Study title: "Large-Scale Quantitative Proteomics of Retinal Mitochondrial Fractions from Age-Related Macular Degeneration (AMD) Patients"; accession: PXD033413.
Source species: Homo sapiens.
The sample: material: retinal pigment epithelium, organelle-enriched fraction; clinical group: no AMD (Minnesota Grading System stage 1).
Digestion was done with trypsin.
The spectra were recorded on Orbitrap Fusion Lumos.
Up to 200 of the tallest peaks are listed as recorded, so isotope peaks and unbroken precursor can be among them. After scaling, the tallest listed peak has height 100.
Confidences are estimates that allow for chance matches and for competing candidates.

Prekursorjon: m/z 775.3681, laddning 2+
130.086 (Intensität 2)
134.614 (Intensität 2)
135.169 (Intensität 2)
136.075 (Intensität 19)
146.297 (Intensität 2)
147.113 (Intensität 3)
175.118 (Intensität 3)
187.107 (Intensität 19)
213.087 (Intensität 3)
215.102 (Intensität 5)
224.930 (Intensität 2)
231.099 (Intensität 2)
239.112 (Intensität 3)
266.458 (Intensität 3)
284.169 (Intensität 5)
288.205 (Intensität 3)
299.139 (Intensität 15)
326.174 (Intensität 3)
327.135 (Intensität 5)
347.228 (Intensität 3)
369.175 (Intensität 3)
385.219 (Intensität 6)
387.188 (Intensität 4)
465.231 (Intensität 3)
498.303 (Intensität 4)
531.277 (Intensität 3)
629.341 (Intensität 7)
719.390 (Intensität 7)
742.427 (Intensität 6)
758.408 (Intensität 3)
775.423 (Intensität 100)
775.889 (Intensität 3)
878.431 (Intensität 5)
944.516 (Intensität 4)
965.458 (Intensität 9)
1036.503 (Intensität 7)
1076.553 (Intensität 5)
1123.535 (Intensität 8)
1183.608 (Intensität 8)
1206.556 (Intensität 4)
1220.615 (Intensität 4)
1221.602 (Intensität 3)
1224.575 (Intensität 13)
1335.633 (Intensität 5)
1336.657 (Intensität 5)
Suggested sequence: DVDGSGNYLMLTHK
Posterior probability: 0.99
Runners-up: none found
Modifications: none
Molecular formula: C66H104N18O23S
Calculated mass: 1548.7242 Da
Precursor error: -1.7 ppm
Explained intensity: 27%
Protein's organism: Homo sapiens
Residues whose order the peaks leave open: D1-V2, G4-S5, G6-Y8
Peak assignments:
mz,ion
136.075,imm Y
187.107,a(2)
629.341,y(5)
385.219,y(3)
742.427,y(6)
1076.553,y(9)
215.102,b(2)
1335.633,y(12)
284.169,y(2)
498.303,y(4)
1220.615,y(11)
147.113,y(1)
130.086,y(1)-NH3
Likely co-fragmented peptide: YYTSASGDEMVSLK/2 at m/z 775.85, with b(2) 327.135, y(3) 347.228, y(8) 878.431, y(9) 965.458, y(10) 1036.503, y(11) 1123.535, y(12) 1224.575